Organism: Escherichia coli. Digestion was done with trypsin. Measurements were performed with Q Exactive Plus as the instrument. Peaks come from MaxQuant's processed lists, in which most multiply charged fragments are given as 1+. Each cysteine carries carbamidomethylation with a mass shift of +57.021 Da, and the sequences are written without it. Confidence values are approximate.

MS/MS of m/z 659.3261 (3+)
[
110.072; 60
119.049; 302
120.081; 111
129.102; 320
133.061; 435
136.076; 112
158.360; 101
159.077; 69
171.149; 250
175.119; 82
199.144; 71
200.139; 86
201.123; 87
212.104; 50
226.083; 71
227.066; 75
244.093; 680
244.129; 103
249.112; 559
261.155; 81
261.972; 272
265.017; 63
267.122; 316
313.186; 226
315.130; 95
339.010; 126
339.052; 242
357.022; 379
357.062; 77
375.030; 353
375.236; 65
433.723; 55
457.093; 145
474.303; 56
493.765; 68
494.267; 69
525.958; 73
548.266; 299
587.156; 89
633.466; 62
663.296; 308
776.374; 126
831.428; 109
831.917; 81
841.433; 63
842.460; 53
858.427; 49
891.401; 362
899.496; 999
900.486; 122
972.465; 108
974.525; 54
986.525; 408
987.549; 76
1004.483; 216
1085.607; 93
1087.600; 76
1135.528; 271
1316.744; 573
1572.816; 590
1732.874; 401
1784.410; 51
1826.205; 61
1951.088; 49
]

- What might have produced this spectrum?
  DQAGIDKIMIDLDGTENK (confidence 0.99)

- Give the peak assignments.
  y1-H2O (129.10), b2-H2O (226.08), b2-NH3 (227.07), b2 (244.09), y2-NH3 (244.13), y2 (261.16), b3 (315.13), y5 (548.27), y6 (663.30), y7 (776.37), y15++ (831.43), b8 (841.43), b16++ (858.43), y8 (891.40), b9 (972.47), y9 (1004.48), y10 (1135.53), y16 (1732.87)